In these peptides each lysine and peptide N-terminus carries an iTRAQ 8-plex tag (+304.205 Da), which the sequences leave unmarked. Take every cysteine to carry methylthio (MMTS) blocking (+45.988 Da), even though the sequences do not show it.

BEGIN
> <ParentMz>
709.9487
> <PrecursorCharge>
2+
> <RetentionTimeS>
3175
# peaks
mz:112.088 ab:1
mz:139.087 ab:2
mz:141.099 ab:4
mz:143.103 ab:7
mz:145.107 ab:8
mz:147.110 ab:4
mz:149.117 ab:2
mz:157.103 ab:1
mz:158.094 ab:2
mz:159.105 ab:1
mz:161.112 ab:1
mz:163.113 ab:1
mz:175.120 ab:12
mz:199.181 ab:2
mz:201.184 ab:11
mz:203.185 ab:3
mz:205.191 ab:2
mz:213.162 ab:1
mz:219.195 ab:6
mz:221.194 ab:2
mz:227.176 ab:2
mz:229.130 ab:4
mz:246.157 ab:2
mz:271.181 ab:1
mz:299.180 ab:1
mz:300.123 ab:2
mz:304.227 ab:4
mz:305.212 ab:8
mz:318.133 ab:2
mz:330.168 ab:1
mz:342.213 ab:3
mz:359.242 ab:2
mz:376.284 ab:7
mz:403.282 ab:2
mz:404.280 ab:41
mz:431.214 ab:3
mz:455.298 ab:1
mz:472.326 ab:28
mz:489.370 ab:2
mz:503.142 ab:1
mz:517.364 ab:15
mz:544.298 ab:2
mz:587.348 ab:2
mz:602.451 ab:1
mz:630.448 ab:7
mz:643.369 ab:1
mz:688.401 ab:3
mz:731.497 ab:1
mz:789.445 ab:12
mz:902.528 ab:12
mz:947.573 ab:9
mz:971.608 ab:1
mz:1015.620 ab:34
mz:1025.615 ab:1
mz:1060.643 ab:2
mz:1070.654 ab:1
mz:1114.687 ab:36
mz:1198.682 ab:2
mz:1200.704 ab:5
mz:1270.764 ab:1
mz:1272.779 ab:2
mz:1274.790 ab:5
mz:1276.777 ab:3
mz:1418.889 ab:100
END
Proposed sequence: VLITTDLLAR
Match confidence: 99%
Other candidates: none found
Calculated monoisotopic mass: 1417.8811 Da; Precursor mass error: +1.2 ppm; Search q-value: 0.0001; Order taken from the database: none
Fragment assignments: 112.088 immonium R-NH3 | 158.094 y1-NH3 | 175.120 y1 | 199.181 int(LI-CO) | 227.176 int(LI) | 229.130 y2-NH3 | 246.157 y2 | 305.212 cleaved tag | 330.168 int(TDL) | 342.213 y3-NH3 | 359.242 y3 | 376.284 a1 | 404.280 b1 | 431.214 int(ITTD) | 455.298 y4-NH3 | 472.326 y4 | 489.370 a2 | 517.364 b2 | 587.348 y5 | 602.451 a3 | 630.448 b3 | 688.401 y6 | 731.497 b4 | 789.445 y7 | 902.528 y8 | 947.573 b6 | 1015.620 y9 | 1060.643 b7 | 1418.889 parent

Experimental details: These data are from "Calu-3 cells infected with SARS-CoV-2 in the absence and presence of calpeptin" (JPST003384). The sample analysed here came from Homo sapiens. The sample: strain: Calu-3; material: cells. Enzymatic digestion was performed using trypsin. Instrument = TripleTOF 5600.